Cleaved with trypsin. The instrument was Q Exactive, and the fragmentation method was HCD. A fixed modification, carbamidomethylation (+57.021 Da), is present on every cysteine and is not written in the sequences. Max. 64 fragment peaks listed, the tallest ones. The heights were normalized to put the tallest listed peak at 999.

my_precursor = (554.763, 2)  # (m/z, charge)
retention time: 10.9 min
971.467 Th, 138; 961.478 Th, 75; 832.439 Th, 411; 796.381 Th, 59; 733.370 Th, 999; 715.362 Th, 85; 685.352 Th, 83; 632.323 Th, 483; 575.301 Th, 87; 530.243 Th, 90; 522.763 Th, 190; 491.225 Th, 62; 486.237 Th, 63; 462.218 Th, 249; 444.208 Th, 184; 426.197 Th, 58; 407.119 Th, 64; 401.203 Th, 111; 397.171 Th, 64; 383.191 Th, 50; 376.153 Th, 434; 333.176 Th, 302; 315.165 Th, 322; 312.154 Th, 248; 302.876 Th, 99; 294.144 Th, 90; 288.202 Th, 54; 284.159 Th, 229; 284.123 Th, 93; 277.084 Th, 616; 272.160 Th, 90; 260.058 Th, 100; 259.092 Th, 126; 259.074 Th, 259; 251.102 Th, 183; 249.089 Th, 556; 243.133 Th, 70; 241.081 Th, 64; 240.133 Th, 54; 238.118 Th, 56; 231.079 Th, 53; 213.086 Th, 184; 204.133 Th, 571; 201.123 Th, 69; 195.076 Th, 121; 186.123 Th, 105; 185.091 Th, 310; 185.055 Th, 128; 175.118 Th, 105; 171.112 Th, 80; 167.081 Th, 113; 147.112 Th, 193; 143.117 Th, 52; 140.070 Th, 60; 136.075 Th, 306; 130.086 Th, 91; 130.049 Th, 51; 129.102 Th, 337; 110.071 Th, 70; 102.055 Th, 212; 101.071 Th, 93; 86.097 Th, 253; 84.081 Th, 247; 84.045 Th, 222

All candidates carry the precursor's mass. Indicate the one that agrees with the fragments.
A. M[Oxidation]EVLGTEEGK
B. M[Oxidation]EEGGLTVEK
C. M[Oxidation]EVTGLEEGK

C - M[Oxidation]EVTGLEEGK.

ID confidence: 0.99
Fragment assignments: 147.112 (y1); 204.133 (y2); 333.176 (y3); 462.218 (y4); 575.301 (y5); 632.323 (y6); 733.370 (y7); 832.439 (y8); 961.478 (y9); 277.084 (b2); 376.153 (b3); 129.102 (y1-H2O); 130.086 (y1-NH3); 186.123 (y2-H2O); 315.165 (y3-H2O); 444.208 (y4-H2O); 715.362 (y7-H2O); 213.086 (b2-CH4SO); 259.074 (b2-H2O); 312.154 (b3-CH4SO); 249.089 (a2); 522.763 (p-CH4SO^2+); 143.117 (internal GL-CO); 171.112 (internal GL); 201.123 (internal VT); 241.081 (internal EE-H2O); 243.133 (internal LE); 259.092 (internal EE); 272.160 (internal TGL); 401.203 (internal TGLE); 84.045 (imm E-H2O); 84.081 (imm K-NH3); 86.097 (imm L/I); 102.055 (imm E)